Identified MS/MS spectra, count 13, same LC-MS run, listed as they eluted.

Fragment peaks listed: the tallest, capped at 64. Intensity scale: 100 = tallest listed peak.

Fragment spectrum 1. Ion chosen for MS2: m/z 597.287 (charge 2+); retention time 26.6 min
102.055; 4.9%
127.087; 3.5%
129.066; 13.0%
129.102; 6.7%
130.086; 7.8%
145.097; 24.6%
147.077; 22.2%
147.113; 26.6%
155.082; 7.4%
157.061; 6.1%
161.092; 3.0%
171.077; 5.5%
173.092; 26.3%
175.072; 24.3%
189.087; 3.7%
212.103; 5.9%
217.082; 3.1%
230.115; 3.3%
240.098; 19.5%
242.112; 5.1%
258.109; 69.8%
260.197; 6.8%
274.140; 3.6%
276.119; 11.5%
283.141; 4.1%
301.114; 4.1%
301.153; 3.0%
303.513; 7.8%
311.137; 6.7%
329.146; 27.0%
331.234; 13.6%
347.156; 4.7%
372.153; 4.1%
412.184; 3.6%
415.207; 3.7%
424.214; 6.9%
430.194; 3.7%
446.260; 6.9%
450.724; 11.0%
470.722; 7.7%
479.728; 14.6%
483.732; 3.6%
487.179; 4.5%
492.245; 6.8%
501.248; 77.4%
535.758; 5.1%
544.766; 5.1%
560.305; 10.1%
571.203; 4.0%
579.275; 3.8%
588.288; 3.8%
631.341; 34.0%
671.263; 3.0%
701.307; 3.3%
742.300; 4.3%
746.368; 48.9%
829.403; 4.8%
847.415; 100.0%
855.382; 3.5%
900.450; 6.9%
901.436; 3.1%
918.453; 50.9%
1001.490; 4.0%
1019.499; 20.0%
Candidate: SSTATDANDAIK
Certainty: confident
PTMs: none
Theoretical neutral mass: 1192.5572 Da
Share of listed intensity explained: 82%
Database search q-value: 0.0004
Protein match: Triosephosphate isomerase (tpiA, A0ABT6TPL9)
Position in protein: 177-188
Residues the ladder does not order: none
Explained peaks: 129.102 (y1-H2O); 130.086 (y1-NH3); 145.097 (internal TA-CO); 147.077 (a2); 147.113 (y1); 155.082 (internal TA-H2O); 157.061 (b2-H2O); 161.092 (internal ST-CO); 171.077 (internal ST-H2O); 173.092 (internal TA); 175.072 (b2); 189.087 (internal ST); 217.082 (internal TD); 258.109 (b3-H2O); 260.197 (y2); 274.140 (internal TAT); 276.119 (b3); 301.114 (internal DAN); 329.146 (b4-H2O); 331.234 (y3); 347.156 (b4); 372.153 (internal ANDA); 415.207 (y8-H2O++); 424.214 (y8++); 430.194 (b5-H2O); 446.260 (y4); 450.724 (y9-H2O++); 501.248 (y10-H2O++); 544.766 (y11-H2O++); 560.305 (y5); 631.341 (y6); 746.368 (y7); 829.403 (y8-H2O); 847.415 (y8); 900.450 (y9-H2O); 918.453 (y9); 1001.490 (y10-H2O); 1019.499 (y10)

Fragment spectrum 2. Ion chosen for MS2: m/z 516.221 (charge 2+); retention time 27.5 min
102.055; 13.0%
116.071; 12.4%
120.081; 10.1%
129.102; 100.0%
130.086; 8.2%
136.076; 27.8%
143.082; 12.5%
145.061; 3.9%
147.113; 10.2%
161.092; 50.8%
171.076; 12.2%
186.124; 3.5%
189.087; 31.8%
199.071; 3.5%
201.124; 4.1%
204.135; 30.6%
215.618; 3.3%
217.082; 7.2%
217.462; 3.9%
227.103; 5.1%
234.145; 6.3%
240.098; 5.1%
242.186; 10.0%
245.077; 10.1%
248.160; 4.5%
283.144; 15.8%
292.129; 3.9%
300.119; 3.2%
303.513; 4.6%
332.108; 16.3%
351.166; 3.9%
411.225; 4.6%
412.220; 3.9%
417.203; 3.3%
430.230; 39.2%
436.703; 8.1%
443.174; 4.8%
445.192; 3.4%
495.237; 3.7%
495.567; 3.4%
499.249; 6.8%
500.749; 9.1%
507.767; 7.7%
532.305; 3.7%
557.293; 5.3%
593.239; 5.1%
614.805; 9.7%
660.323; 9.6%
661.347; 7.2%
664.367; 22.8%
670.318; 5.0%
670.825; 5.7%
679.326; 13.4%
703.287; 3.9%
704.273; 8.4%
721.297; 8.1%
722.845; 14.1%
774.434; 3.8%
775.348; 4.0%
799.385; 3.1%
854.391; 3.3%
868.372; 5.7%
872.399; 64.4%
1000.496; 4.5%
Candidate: YFQEDDSK
Certainty: probable
PTMs: none
Theoretical neutral mass: 1030.4244 Da
Share of listed intensity explained: 30%
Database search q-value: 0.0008
Protein match: Inosine-5'-monophosphate dehydrogenase (guaB, A0ABT6TR57)
Position in protein: 403-410
Residues the ladder does not order: E4-D6
Explained peaks: 102.055 (E immonium); 120.081 (F immonium); 129.102 (y1-H2O); 130.086 (y1-NH3); 136.076 (Y immonium); 147.113 (y1); 234.145 (y2); 283.144 (a2); 593.239 (y5); 703.287 (y6-H2O); 704.273 (y6-NH3); 721.297 (y6); 868.372 (y7)

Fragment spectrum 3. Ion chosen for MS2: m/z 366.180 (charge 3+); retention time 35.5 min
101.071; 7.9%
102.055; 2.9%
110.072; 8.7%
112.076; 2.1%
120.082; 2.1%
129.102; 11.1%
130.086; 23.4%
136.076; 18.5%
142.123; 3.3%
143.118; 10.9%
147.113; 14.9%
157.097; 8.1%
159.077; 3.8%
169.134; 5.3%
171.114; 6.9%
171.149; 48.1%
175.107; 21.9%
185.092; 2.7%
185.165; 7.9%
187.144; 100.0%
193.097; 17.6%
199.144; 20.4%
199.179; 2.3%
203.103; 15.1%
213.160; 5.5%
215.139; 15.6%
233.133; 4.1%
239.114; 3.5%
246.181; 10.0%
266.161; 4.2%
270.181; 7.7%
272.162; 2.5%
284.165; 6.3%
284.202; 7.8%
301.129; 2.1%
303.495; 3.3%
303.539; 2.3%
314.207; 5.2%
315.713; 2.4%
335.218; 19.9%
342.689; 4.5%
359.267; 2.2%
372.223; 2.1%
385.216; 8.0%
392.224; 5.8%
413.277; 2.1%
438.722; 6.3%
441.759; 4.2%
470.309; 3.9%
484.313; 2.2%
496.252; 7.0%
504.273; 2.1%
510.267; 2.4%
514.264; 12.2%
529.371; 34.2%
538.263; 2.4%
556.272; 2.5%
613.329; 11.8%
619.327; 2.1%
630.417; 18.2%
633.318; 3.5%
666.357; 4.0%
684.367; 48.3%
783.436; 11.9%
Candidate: GYSGVHYWK
Certainty: probable
PTMs: none
Theoretical neutral mass: 1095.5138 Da
Share of listed intensity explained: 17%
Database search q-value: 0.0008
Protein match: DUF5057 domain-containing protein (KB449_05050, A0ABT6TBV2)
Position in protein: 432-440
Residues the ladder does not order: G1-Y2, S3-V5, Y7-W8
Explained peaks: 110.072 (H immonium); 129.102 (y1-H2O); 130.086 (y1-NH3); 136.076 (Y immonium); 147.113 (y1); 193.097 (a2); 438.722 (y7++); 496.252 (y3); 633.318 (y4)
Apparently also in the isolation window: TIVVAVETHK, 3+, precursor 366.22. Ions: 215.139 (b2); 314.207 (b3); 413.277 (b4); 484.313 (b5); 514.264 (y4); 613.329 (y5); 684.367 (y6); 783.436 (y7)

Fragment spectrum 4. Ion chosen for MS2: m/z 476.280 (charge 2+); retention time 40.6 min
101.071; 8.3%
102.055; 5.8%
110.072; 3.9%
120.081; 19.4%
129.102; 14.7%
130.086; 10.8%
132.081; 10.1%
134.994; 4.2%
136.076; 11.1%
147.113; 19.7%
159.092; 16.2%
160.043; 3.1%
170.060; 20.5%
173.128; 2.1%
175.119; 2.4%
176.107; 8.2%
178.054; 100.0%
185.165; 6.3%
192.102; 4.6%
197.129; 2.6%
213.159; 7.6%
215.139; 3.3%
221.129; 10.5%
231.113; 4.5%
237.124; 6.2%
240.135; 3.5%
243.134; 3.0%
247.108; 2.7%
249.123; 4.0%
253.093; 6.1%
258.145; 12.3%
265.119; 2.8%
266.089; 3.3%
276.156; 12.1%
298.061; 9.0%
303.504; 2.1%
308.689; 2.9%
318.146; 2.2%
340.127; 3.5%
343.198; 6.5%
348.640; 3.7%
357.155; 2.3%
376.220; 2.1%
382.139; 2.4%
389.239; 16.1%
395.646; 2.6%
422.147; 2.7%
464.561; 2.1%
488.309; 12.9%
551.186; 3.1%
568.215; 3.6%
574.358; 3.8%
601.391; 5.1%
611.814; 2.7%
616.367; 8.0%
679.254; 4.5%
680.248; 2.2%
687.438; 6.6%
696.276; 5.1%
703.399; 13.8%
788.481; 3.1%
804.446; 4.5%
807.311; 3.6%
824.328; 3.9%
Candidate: YTLVVAASK
Certainty: probable
PTMs: none
Theoretical neutral mass: 950.5437 Da
Share of listed intensity explained: 17%
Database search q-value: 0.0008
Residues the ladder does not order: A6-S8
Explained peaks: 129.102 (y1-H2O); 130.086 (y1-NH3); 136.076 (Y immonium); 147.113 (y1); 237.124 (a2); 247.108 (b2-H2O); 265.119 (b2); 376.220 (y4); 574.358 (y6); 687.438 (y7); 788.481 (y8)
Apparently also in the isolation window: WDHEQQLVLEK, 3+, precursor 475.58. Ions: 276.156 (y2); 389.239 (y3); 488.309 (y4); 568.215 (b4); 601.391 (y5); 696.276 (b5); 824.328 (b6)

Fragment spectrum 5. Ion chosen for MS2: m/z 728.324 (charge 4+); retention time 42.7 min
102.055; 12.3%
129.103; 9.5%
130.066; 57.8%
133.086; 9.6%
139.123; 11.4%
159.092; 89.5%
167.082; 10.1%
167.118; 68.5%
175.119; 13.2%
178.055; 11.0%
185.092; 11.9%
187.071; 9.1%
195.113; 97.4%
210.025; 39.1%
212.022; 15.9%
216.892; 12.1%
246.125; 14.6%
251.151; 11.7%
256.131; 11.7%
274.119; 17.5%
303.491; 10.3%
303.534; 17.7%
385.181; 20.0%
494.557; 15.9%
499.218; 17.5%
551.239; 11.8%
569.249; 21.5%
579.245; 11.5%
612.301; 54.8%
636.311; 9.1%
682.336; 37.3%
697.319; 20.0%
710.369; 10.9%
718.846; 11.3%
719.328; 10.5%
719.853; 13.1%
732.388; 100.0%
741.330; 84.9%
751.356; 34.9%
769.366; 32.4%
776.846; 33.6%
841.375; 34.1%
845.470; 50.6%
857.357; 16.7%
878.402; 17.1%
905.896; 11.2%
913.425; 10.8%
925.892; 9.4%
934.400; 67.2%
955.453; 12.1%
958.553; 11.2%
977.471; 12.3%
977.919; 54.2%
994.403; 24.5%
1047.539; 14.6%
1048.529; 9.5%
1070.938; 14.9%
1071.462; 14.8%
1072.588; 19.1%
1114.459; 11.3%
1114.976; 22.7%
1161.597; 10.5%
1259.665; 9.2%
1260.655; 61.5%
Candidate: HLGC(cam)TISWSGEEAPDLYHC(cam)PC(cam)HGAR
Certainty: probable
PTMs: carbamidomethylation on C4, carbamidomethylation on C19 and carbamidomethylation on C21
Theoretical neutral mass: 2909.2432 Da
Share of listed intensity explained: 25%
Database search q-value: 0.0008
Protein match: Ubiquinol-cytochrome c reductase iron-sulfur subunit (KB449_11080, A0ABT6TFA3)
Position in protein: 115-139
Residues the ladder does not order: H1-L2, G3-T5, S9-L16, P20-A24
Explained peaks: 102.055 (E immonium); 159.092 (W immonium); 175.119 (y1); 251.151 (b2); 385.181 (b7++); 551.239 (b5-H2O); 569.249 (b5); 579.245 (y9++); 682.336 (b6); 697.319 (y6); 751.356 (b7-H2O); 769.366 (b7); 857.357 (y7); 925.892 (y16-H2O++); 955.453 (b8); 994.403 (y8); 1071.462 (y18++); 1114.976 (y19++)

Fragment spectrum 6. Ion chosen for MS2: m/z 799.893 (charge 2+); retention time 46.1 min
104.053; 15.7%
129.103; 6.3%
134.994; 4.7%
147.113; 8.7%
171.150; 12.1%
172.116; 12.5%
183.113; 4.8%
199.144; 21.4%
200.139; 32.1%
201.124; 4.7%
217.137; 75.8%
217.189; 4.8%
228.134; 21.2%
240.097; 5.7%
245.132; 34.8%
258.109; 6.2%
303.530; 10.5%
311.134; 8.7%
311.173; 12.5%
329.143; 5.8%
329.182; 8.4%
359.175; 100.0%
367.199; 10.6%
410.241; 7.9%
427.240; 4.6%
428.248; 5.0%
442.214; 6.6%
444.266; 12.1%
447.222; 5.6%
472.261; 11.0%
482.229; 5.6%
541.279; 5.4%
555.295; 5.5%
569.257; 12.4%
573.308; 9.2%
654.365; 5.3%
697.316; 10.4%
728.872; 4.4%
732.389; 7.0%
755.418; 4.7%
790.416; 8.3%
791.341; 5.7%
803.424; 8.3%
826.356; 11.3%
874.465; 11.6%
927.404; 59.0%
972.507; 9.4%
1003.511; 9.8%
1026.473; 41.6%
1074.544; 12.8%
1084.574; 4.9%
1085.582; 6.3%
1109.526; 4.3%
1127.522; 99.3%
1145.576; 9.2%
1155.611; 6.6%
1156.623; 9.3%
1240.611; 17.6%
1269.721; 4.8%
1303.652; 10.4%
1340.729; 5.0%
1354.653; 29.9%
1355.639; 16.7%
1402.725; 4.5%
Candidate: MINITVTEQSDGYK
Certainty: confident
PTMs: none
Theoretical neutral mass: 1597.7658 Da
Share of listed intensity explained: 71%
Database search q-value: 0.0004
Protein match: Flagellar hook-associated protein 1 (flgK, A0ABT6TVU5)
Position in protein: 221-234
Residues the ladder does not order: M1-I2, G12-Y13
Explained peaks: 104.053 (M immonium); 129.103 (y1-H2O); 147.113 (y1); 183.113 (internal TV-H2O); 200.139 (internal IN-CO); 201.124 (internal TV); 217.137 (a2); 228.134 (internal IN); 240.097 (internal EQ-H2O); 245.132 (b2); 258.109 (internal EQ); 311.173 (internal NIT-H2O); 329.182 (internal NIT); 359.175 (b3); 367.199 (y3); 444.266 (a4); 472.261 (b4); 482.229 (y4); 555.295 (b5-H2O); 569.257 (y5); 573.308 (b5); 654.365 (b6-H2O); 697.316 (y6); 755.418 (b7-H2O); 826.356 (y7); 927.404 (y8); 1026.473 (y9); 1127.522 (y10); 1240.611 (y11); 1354.653 (y12)

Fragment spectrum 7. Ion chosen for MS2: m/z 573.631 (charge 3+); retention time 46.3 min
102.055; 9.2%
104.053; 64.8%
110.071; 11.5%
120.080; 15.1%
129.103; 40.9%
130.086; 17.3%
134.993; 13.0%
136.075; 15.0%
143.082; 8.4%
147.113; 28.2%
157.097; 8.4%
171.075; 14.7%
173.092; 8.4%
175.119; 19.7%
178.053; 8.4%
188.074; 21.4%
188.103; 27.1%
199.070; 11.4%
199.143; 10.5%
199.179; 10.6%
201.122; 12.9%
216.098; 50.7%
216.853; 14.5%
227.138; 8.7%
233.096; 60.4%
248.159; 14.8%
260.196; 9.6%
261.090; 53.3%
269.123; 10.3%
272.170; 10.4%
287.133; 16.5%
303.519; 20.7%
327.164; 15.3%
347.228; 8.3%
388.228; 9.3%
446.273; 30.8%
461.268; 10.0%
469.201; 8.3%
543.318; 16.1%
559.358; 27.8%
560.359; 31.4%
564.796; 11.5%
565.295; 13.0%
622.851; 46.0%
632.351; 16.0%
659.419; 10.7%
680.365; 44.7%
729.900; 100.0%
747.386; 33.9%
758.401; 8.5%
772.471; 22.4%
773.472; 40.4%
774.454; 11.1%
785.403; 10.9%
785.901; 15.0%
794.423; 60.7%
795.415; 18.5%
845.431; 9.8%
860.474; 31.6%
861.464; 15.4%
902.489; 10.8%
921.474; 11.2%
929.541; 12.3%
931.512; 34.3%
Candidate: MEVDDRTQAVINSIK
Certainty: confident
PTMs: none
Theoretical neutral mass: 1717.8669 Da
Share of listed intensity explained: 41%
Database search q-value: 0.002
Residues the ladder does not order: D5-I11
Explained peaks: 102.055 (E immonium); 104.053 (M immonium); 129.103 (y1-H2O); 130.086 (y1-NH3); 147.113 (y1); 233.096 (a2); 260.196 (y2); 261.090 (b2); 347.228 (y3); 461.268 (y4); 622.851 (y11++); 680.365 (y12++); 729.900 (y13++); 785.901 (y14-NH3++); 794.423 (y14++)

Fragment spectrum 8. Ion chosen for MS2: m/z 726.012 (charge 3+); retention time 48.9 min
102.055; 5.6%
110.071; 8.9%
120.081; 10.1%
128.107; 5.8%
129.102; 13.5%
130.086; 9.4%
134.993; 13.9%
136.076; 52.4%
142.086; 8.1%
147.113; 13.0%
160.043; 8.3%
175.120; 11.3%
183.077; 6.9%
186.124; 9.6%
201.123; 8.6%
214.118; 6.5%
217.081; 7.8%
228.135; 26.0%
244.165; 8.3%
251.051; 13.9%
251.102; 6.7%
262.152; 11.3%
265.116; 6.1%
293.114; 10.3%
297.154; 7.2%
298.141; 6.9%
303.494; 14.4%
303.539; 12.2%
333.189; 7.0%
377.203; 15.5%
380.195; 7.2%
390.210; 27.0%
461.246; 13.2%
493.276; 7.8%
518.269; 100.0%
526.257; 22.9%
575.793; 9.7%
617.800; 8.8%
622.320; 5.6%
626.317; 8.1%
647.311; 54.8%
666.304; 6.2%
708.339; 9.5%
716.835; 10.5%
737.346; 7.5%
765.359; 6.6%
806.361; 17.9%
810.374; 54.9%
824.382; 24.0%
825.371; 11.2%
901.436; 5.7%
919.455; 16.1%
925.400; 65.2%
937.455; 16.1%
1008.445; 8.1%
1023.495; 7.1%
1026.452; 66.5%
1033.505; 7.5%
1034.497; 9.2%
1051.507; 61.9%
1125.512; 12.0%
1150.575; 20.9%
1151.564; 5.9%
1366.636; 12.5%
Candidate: ELHIEDSLNVTDYEGAGASR
Certainty: confident
PTMs: none
Theoretical neutral mass: 2175.0080 Da
Share of listed intensity explained: 78%
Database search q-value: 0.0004
Protein match: Mannose-6-phosphate isomerase (KB449_19670, A0ABT6TKF0)
Position in protein: 216-235
Residues the ladder does not order: E1-H3
Explained peaks: 102.055 (a1); 110.071 (H immonium); 136.076 (Y immonium); 175.120 (y1); 186.124 (internal NV-CO); 201.123 (internal SL); 214.118 (internal NV); 217.081 (internal TD); 228.135 (internal LN); 262.152 (y2); 265.116 (internal YE-CO); 293.114 (internal YE); 333.189 (y3); 380.195 (b3); 390.210 (y4); 461.246 (y5); 493.276 (b4); 518.269 (y6); 526.257 (b9++); 575.793 (b10++); 617.800 (b11-NH3++); 622.320 (b5); 626.317 (b11++); 647.311 (y7); 737.346 (b6); 765.359 (b13++); 806.361 (b7-H2O); 810.374 (y8); 824.382 (b7); 919.455 (b8-H2O); 925.400 (y9); 937.455 (b8); 1008.445 (y10-H2O); 1026.452 (y10); 1033.505 (b9-H2O); 1051.507 (b9); 1125.512 (y11); 1150.575 (b10); 1366.636 (b12)

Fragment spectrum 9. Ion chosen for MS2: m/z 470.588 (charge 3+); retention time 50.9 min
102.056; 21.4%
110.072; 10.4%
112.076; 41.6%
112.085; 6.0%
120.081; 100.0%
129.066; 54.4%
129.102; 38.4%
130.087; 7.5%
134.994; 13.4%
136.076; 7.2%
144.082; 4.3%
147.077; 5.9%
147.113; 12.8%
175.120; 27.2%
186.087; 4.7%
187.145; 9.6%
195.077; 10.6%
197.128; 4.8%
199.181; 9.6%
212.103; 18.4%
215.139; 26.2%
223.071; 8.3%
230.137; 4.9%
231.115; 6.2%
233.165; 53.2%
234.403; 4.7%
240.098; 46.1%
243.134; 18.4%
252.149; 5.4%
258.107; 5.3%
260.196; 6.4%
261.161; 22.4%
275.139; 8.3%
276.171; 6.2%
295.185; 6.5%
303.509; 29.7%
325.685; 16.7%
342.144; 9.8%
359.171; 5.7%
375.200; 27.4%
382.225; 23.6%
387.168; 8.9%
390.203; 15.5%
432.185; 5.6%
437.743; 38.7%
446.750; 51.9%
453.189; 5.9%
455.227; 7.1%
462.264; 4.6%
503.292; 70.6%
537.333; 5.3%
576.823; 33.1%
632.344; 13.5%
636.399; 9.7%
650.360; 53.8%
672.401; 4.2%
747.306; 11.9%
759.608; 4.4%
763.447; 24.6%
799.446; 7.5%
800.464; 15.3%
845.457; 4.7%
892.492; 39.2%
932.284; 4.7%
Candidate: EQFIEIFKAER
Certainty: confident
PTMs: none
Theoretical neutral mass: 1408.7351 Da
Share of listed intensity explained: 63%
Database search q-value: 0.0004
Protein match: Glutamate--tRNA ligase (gltX, A0ABT6T945)
Position in protein: 305-315
Residues the ladder does not order: E1-Q2, F3-I4, A9-E10
Explained peaks: 102.056 (a1); 112.085 (R-NH3 immonium); 120.081 (F immonium); 175.120 (y1); 215.139 (internal IE-CO); 233.165 (internal FI-CO); 240.098 (b2-H2O); 243.134 (internal IE); 252.149 (y4++); 258.107 (b2); 261.161 (internal FI); 276.171 (internal FK); 325.685 (y5++); 375.200 (y3); 382.225 (y6++); 387.168 (b3-H2O); 390.203 (internal FIE); 437.743 (y7-H2O++); 446.750 (y7++); 503.292 (y4); 576.823 (y9++); 632.344 (y5-H2O); 650.360 (y5); 763.447 (y6); 892.492 (y7)

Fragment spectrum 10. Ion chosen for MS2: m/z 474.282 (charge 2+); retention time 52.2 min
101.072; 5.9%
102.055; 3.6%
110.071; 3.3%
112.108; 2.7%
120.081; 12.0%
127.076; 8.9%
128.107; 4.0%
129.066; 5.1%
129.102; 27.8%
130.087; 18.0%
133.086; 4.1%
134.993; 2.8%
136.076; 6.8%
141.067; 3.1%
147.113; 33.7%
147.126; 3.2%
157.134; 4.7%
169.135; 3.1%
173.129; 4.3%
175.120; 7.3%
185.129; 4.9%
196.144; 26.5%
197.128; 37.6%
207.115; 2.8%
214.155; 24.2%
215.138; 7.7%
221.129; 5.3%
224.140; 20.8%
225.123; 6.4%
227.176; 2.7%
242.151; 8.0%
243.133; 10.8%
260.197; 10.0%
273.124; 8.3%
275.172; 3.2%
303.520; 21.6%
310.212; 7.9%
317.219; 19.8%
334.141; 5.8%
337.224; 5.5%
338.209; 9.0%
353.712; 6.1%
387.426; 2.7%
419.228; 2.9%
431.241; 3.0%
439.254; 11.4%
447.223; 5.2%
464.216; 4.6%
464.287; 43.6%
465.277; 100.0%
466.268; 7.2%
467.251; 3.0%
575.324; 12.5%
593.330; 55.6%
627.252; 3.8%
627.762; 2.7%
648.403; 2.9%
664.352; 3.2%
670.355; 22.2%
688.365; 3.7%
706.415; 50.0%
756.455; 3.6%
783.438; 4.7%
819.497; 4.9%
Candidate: QLIEFGLK
Certainty: confident
PTMs: none
Theoretical neutral mass: 946.5488 Da
Share of listed intensity explained: 71%
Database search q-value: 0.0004
Residues the ladder does not order: none
Explained peaks: 101.072 (a1); 102.055 (E immonium); 120.081 (F immonium); 129.102 (y1-H2O); 130.087 (y1-NH3); 147.113 (y1); 214.155 (a2); 215.138 (internal IE-CO); 224.140 (b2-H2O); 225.123 (b2-NH3); 227.176 (internal LI); 242.151 (b2); 243.133 (internal IE); 260.197 (y2); 317.219 (y3); 334.141 (internal EFG); 337.224 (b3-H2O); 338.209 (b3-NH3); 353.712 (y6++); 447.223 (internal IEFG); 464.287 (y4); 465.277 (precursor-H2O++); 466.268 (b4-H2O); 467.251 (b4-NH3); 575.324 (y5-H2O); 593.330 (y5); 670.355 (b6-H2O); 688.365 (b6); 706.415 (y6); 783.438 (b7-H2O); 819.497 (y7)

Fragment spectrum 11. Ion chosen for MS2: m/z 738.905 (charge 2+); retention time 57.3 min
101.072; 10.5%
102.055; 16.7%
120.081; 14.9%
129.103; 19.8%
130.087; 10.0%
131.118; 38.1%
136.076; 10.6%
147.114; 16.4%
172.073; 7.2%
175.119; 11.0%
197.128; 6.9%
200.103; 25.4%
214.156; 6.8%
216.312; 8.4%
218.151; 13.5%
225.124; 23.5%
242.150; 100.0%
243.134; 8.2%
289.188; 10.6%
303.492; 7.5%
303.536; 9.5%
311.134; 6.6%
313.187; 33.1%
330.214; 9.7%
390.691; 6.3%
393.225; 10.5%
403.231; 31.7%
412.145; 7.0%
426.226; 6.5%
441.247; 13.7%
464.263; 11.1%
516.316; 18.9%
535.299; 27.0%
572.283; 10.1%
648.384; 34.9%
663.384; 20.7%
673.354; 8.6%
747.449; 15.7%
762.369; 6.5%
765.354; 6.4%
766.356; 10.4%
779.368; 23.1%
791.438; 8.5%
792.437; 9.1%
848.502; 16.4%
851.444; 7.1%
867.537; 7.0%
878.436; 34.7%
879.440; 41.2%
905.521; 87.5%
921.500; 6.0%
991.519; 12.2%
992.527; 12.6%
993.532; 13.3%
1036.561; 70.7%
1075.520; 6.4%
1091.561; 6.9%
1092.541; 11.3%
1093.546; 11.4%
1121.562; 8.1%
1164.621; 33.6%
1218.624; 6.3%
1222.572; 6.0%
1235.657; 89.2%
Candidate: LQAQMGTVIAAFAR
Certainty: confident
PTMs: none
Theoretical neutral mass: 1475.7919 Da
Share of listed intensity explained: 55%
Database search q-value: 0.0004
Protein match: Citrate synthase (citZ, A0ABT6TCM1)
Position in protein: 122-135
Residues the ladder does not order: L1-Q2, F12-A13
Explained peaks: 101.072 (Q immonium); 120.081 (F immonium); 175.119 (y1); 200.103 (internal QA); 214.156 (a2); 225.124 (b2-NH3); 242.150 (b2); 313.187 (b3); 393.225 (y3); 441.247 (b4); 464.263 (y4); 535.299 (y5); 572.283 (b5); 648.384 (y6); 673.354 (y13-H2O++); 747.449 (y7); 848.502 (y8); 905.521 (y9); 1036.561 (y10); 1164.621 (y11); 1218.624 (y12-NH3); 1235.657 (y12)
Apparently also in the isolation window: LGEHNIDVLEGNEQFINAAK, 3+, precursor 737.71. Ions: 147.114 (y1); 218.151 (y2); 289.188 (y3); 403.231 (y4); 516.316 (y5); 663.384 (y6); 779.368 (b7); 791.438 (y7); 878.436 (b8); 991.519 (b9)

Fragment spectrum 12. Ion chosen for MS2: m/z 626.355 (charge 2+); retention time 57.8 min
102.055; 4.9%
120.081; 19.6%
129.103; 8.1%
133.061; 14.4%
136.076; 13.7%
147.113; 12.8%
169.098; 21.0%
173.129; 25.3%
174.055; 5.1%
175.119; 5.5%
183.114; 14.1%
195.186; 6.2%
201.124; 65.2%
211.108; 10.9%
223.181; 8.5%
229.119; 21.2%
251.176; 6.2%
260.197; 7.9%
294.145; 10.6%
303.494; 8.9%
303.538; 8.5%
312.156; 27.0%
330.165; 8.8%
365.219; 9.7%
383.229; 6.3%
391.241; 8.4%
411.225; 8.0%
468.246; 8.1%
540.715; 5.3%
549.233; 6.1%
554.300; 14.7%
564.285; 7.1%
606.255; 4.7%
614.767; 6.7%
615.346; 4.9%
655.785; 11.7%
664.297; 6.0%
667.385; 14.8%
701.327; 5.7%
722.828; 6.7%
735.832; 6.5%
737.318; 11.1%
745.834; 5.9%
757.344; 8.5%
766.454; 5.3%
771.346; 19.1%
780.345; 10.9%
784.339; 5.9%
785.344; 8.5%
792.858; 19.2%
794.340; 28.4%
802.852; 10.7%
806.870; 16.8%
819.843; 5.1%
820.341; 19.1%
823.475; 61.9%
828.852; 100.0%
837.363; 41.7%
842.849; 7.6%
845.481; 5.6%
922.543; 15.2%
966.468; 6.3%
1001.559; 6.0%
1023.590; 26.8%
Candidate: EVTVGVLYMIK
Certainty: confident
PTMs: none
Theoretical neutral mass: 1250.6944 Da
Share of listed intensity explained: 37%
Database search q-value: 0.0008
Protein match: DNA-directed RNA polymerase subunit beta (rpoB, A0ABT6T956)
Position in protein: 1029-1039
Residues the ladder does not order: E1-V2
Explained peaks: 102.055 (a1); 129.103 (y1-H2O); 136.076 (Y immonium); 147.113 (y1); 201.124 (a2); 211.108 (b2-H2O); 229.119 (b2); 260.197 (y2); 312.156 (b3-H2O); 330.165 (b3); 391.241 (y3); 411.225 (b4-H2O); 468.246 (b5-H2O); 554.300 (y4); 667.385 (y5); 766.454 (y6); 823.475 (y7); 922.543 (y8); 1023.590 (y9)

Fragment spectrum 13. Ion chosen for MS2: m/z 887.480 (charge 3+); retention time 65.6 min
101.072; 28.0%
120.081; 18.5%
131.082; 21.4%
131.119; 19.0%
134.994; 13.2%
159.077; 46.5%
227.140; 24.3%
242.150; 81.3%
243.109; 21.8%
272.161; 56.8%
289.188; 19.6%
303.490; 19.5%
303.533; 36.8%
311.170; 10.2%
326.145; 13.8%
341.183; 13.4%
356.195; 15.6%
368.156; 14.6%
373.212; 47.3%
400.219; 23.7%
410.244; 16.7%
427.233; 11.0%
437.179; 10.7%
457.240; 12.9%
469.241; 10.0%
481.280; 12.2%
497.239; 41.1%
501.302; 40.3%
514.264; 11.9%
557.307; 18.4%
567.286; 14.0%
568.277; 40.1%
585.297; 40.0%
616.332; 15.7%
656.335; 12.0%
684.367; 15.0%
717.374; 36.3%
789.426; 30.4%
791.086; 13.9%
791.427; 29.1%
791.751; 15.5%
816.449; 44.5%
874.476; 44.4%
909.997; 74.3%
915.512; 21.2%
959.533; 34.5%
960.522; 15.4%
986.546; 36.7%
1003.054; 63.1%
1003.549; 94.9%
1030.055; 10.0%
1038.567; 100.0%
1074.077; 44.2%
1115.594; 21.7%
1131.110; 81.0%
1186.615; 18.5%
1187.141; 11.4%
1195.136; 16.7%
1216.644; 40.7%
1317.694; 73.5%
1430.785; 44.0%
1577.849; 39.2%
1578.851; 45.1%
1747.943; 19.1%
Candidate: SALQNAASVASVFLTTEAVIADKPEK
Certainty: probable
PTMs: none
Theoretical neutral mass: 2659.4069 Da
Share of listed intensity explained: 61%
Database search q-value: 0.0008
Protein match: Chaperonin GroEL (groEL, A0A3D9KFG5)
Position in protein: 499-524
Residues the ladder does not order: S1-A2, S11-A21, P24-K26
Explained peaks: 101.072 (Q immonium); 120.081 (F immonium); 131.082 (a2); 159.077 (b2); 242.150 (y4-H2O++); 243.109 (internal QN); 272.161 (b3); 341.183 (internal DKP); 356.195 (internal LQN); 373.212 (y3); 400.219 (b4); 427.233 (internal ALQN); 497.239 (b5-NH3); 501.302 (y4); 514.264 (b5); 557.307 (a6); 567.286 (b6-H2O); 568.277 (b6-NH3); 585.297 (b6); 616.332 (y5); 656.335 (b7); 874.476 (y16++); 909.997 (y17++); 959.533 (y18++); 1003.054 (y19++); 1003.549 (y19++ isotope); 1030.055 (y20-NH3++); 1038.567 (y20++); 1074.077 (y21++); 1131.110 (y22++); 1186.615 (y23-NH3++); 1195.136 (y23++); 1747.943 (y16)

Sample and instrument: Organism(s): Cohnella sp. A xanthan-degrading Cohnella sp. isolate from spoiled food thickener was grown on LB, glucose mineral medium or xanthan mineral medium. Culture supernatant secretomes (three biological replicates per medium) were compared by label-free proteomics to find xanthan-induced enzymes, leading to the xanthanase CspXan9 and its novel CBM66 xanthan-binding module. Proteins were digested with trypsin. These are HCD spectra acquired on Q Exactive HF.